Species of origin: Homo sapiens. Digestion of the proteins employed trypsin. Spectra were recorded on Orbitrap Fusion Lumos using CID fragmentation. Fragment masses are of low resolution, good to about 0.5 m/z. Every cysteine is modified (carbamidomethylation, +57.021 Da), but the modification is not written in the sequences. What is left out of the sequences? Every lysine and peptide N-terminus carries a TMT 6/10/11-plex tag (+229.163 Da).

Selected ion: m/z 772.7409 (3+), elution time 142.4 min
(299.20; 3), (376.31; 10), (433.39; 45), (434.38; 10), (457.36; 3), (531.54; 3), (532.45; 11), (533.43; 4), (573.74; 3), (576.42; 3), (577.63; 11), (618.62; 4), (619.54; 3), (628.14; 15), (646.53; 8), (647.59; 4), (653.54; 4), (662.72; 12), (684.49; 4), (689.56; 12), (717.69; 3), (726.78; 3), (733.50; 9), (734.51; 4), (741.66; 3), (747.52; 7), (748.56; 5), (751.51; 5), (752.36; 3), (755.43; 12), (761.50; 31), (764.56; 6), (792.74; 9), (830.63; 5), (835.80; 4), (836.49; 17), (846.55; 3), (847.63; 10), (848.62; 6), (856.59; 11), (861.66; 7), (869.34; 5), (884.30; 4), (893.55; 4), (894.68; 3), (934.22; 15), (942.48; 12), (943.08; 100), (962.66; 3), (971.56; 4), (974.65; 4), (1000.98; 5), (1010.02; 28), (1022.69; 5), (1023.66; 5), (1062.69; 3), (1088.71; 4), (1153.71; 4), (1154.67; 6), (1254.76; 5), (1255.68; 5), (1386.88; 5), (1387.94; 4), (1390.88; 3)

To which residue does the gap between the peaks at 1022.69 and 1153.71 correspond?
Measured gap 131.02 versus residue mass 131.04: a match to methionine (M).

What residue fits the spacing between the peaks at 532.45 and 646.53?
The spacing comes out at 114.08. That corresponds to asparagine (N), residue mass 114.04.

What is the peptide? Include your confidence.
VAFAEFQMTSQNSNVGK
How sure: 99%

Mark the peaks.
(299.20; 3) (?), (376.31; 10) (y(1)), (433.39; 45) (y(2)), (434.38; 10) (y(2) isotope), (457.36; 3) (?), (531.54; 3) (?), (532.45; 11) (y(3)), (533.43; 4) (y(3) isotope), (573.74; 3) (?), (576.42; 3) (?), (577.63; 11) (b(8) 2+), (618.62; 4) (?), (619.54; 3) (?), (628.14; 15) (b(9) 2+), (646.53; 8) (y(4)), (647.59; 4) (y(4) isotope), (653.54; 4) (?), (662.72; 12) (?), (684.49; 4) (?), (689.56; 12) (?), (717.69; 3) (?), (726.78; 3) (?), (733.50; 9) (y(5)), (734.51; 4) (y(5) isotope), (741.66; 3) (?), (747.52; 7) (b(5)), (748.56; 5) (?), (751.51; 5) (?), (752.36; 3) (?), (755.43; 12) (?), (761.50; 31) (?), (764.56; 6) (?), (792.74; 9) (b(12) 2+), (830.63; 5) (y(6)-NH3), (835.80; 4) (?), (836.49; 17) (?), (846.55; 3) (?), (847.63; 10) (y(6)), (848.62; 6) (y(6) isotope), (856.59; 11) (?), (861.66; 7) (?), (869.34; 5) (?), (884.30; 4) (?), (893.55; 4) (?), (894.68; 3) (?), (934.22; 15) (?), (942.48; 12) (b(15) 2+), (943.08; 100) (?), (962.66; 3) (?), (971.56; 4) (?), (974.65; 4) (?), (1000.98; 5) (?), (1010.02; 28) (?), (1022.69; 5) (b(7)), (1023.66; 5) (?), (1062.69; 3) (y(8)), (1088.71; 4) (?), (1153.71; 4) (b(8)), (1154.67; 6) (?), (1254.76; 5) (b(9)), (1255.68; 5) (b(9) isotope), (1386.88; 5) (?), (1387.94; 4) (?), (1390.88; 3) (?)

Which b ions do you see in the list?
b5, b7, b8, b9, b12 and b15.

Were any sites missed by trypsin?
There are none.

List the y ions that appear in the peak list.
y1, y2, y3, y4, y5, y6 and y8.

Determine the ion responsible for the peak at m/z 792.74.
For m/z 792.74, the assignment is b(12) 2+: the first 12 residues (VAFAEFQMTSQN), charge 2+.